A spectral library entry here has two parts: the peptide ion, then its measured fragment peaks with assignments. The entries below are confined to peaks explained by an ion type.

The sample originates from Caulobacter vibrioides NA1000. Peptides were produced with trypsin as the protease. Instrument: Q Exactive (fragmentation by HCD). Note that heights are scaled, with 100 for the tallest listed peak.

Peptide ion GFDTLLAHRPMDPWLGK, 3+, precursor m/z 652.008
mz[159.0903] = 5 (immonium W);
mz[177.1000] = 100 (a2);
mz[204.1333] = 38 (y2);
mz[205.0959] = 35 (b2);
mz[317.2175] = 18 (y3);
mz[320.1214] = 15 (b3);
mz[421.1681] = 9 (b4);
mz[600.3441] = 95 (y5);
mz[654.3316] = 29 (y11^2);
mz[710.8745] = 40 (y12^2);
mz[711.3776] = 52 (y12^2 13C);
mz[767.4097] = 13 (y13^2);
mz[817.9372] = 12 (y14^2);
mz[818.4375] = 13 (y14^2 13C);
mz[875.4454] = 34 (y15^2);
mz[875.9535] = 53 (y15^2 13C)
Assignment confidence: 99%